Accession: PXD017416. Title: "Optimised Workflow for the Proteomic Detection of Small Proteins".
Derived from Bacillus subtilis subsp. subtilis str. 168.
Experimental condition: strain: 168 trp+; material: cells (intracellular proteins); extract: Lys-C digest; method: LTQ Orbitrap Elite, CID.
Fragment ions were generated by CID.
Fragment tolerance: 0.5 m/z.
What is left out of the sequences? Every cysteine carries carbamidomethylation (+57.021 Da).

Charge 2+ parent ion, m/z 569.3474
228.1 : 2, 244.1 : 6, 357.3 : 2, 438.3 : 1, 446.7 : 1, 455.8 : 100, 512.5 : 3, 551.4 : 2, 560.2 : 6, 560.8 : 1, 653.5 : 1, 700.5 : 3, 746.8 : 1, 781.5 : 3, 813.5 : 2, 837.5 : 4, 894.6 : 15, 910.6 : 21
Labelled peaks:
- 244.1: y2 +PK
- 357.3: y3 +I
- 700.5: y6 +ETL
- 910.6: y8 +PL
- 455.8: y8^2
- 512.5: y9^2 +I
- 438.3: b5
- 781.5: b8 +ETL
- 894.6: b9 +I
First choice: GGIPLETLIPK
Posterior probability: 99%
Runners-up: none found
Mods: none; Theoretical neutral mass: 1136.6805 Da; Protein: Malate dehydrogenase (mdh, P49814); Protein's organism: Bacillus subtilis; Precursor neutral mass: 1136.680 Da; Termini: one end was not made by the enzyme; Order not fixed by the main ion series: P4-L5, E6-L8, P10-K11